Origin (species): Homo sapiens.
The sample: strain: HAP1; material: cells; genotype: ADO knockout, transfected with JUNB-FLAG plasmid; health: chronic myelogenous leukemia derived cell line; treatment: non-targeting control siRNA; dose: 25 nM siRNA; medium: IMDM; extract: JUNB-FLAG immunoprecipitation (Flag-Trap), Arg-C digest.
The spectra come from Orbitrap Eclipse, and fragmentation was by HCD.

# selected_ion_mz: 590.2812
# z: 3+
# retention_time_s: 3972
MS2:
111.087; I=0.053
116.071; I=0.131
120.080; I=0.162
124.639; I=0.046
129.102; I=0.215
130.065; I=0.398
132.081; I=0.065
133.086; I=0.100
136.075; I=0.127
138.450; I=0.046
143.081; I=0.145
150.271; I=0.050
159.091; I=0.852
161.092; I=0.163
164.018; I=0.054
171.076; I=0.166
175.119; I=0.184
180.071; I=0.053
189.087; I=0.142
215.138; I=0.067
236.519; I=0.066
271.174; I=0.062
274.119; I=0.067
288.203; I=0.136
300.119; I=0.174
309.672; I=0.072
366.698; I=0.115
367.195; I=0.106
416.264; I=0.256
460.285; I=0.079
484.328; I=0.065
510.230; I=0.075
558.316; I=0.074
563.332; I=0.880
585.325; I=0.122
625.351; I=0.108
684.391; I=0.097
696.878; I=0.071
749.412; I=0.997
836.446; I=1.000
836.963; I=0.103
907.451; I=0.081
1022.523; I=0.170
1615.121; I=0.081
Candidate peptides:
1. STELDSNWSWFQLR | 0.99
Theoretical neutral mass: 1767.8216 Da; Intensity explained: 67%; Protein match: ADP-ribosylation factor GTPase-activating protein 3 (ARFGAP3, Q9NP61); Residues: 64-77; Species: Homo sapiens; Precursor neutral mass: 1767.822 Da; Order not fixed by the main ion series: S1-T2, E3-N7
Peaks accounted for: imm. F = 120.080, imm. W = 159.091, a_2+ = 161.092, b_2-H2O+ = 171.076, y_1+ = 175.119, b_2+ = 189.087, y_2-NH3+ = 271.174, int(WS) = 274.119, y_2+ = 288.203, b_3-H2O+ = 300.119, y_5-NH3++ = 366.698, y_3+ = 416.264, y_4+ = 563.332, y_5+ = 749.412, y_6+ = 836.446, y_7+ = 1022.523